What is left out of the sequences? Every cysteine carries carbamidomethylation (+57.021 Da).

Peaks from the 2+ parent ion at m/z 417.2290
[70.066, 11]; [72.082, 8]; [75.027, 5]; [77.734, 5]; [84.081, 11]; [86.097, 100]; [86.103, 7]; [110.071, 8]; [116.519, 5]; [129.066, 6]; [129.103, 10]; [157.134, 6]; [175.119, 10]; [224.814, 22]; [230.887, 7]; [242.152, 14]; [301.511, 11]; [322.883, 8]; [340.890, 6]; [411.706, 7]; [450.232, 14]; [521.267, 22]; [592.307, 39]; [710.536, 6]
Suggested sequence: GAIAASTSR (99%)
Modified residues: none
Elemental formula: C33H60N12O13
Calculated mass: 832.4403 Da
Error: +3.8 ppm
Share of listed intensity explained: 59%
Observed mass: 832.443 Da
Order taken from the database: G1-A2, S6-S8
Explained peaks:
[70.066, 11] <n/a>; [72.082, 8] <n/a>; [75.027, 5] <n/a>; [77.734, 5] <n/a>; [84.081, 11] <n/a>; [86.097, 100] <imm L/I>; [86.103, 7] <n/a>; [110.071, 8] <n/a>; [116.519, 5] <n/a>; [129.066, 6] <b2>; [129.103, 10] <n/a>; [157.134, 6] <n/a>; [175.119, 10] <y1>; [224.814, 22] <n/a>; [230.887, 7] <n/a>; [242.152, 14] <b3>; [301.511, 11] <n/a>; [322.883, 8] <n/a>; [340.890, 6] <n/a>; [411.706, 7] <n/a>; [450.232, 14] <y4>; [521.267, 22] <y5>; [592.307, 39] <y6>; [710.536, 6] <n/a>

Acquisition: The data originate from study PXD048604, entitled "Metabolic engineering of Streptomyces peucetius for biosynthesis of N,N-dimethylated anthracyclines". The sample material stems from Streptomyces peucetius subsp. caesius. Digestion of the proteins employed trypsin. Recorded with HCD fragmentation (instrument: Q Exactive HF).